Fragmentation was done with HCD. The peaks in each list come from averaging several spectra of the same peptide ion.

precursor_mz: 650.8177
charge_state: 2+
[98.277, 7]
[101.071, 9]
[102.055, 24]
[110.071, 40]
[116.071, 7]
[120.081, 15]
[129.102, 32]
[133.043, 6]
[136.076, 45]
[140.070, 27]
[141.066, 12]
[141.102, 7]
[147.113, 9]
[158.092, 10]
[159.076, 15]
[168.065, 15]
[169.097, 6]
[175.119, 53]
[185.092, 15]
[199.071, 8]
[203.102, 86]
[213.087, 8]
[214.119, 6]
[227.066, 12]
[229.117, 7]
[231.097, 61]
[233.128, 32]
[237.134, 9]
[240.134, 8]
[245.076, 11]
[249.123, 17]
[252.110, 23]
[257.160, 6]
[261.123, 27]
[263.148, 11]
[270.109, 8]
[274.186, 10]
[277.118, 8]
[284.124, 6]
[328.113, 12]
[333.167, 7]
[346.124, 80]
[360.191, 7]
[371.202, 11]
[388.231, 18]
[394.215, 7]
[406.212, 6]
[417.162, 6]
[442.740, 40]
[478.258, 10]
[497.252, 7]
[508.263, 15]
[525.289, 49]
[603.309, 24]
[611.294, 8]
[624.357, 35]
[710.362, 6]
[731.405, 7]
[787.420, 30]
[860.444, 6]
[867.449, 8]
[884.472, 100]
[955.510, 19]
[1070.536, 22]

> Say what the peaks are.
y1+ 175.119 | y2+ 274.186 | y3+ 388.231 | y4+ 525.289 | y5+ 624.357 | y6+ 787.420 | y6++ 394.215 | y7+ 884.472 | y7++ 442.740 | y8+ 955.510 | y8++ 478.258 | y9+ 1070.536 | b2+ 231.097 | b3+ 346.124 | b4+ 417.162 | y1-NH3+ 158.092 | y2-NH3+ 257.160 | y3-NH3+ 371.202 | y4-NH3+ 508.263 | y7-NH3+ 867.449 | b2-H2O+ 213.087 | b3-H2O+ 328.113 | a2+ 203.102 | internal AP-CO 141.102 | internal AP 169.097 | internal NV 214.119 | internal ED-H2O 227.066 | internal PY-CO 233.128 | internal VH 237.134 | internal ED 245.076 | internal HN 252.110 | internal PY 261.123 | internal DAP 284.124 | internal PYV 360.191 | internal PYVH 497.252 | internal PYVHN 611.294 | internal PYVHNV 710.362 | immonium E 102.055 | immonium H 110.071 | immonium Y 136.076

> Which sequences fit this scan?
TEDAPYVHNVR
Confidence: 0.99
Other possibilities: -

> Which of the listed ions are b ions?
b2, b3 and b4.